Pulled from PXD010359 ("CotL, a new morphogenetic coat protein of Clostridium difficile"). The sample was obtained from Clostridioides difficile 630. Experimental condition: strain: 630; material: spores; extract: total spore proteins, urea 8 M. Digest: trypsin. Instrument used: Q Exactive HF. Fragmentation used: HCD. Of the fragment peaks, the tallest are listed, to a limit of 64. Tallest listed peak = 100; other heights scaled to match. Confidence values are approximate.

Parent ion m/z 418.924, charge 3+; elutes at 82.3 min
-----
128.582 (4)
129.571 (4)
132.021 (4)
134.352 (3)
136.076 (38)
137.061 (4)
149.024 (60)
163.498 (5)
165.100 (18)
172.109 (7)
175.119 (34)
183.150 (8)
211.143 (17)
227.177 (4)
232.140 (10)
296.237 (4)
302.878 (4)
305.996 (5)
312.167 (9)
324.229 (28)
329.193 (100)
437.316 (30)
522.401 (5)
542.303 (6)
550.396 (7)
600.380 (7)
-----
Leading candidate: LPIILYNVPGR
P(correct): 99%
Other possibilities: -
Modified residues: none | Elemental formula: C60H99N15O14 | Calculated mass: 1253.7496 Da | Share of listed intensity explained: 75% | Bond coverage: 8 of 10 | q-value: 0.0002 | Order not shown by the fragments: L1-P2, N7-V8
Fragment ions: y3 329.193 | imm(Y) 136.076 | y1 175.119 | b4 437.316 | b3 324.229 | y3²⁺ 165.100 | b2 211.143 | y2 232.140 | y3-NH3 312.167 | a2 183.150 | b5 550.396 | y5 542.303 | a5 522.401 | internal-II 227.177 | a3 296.237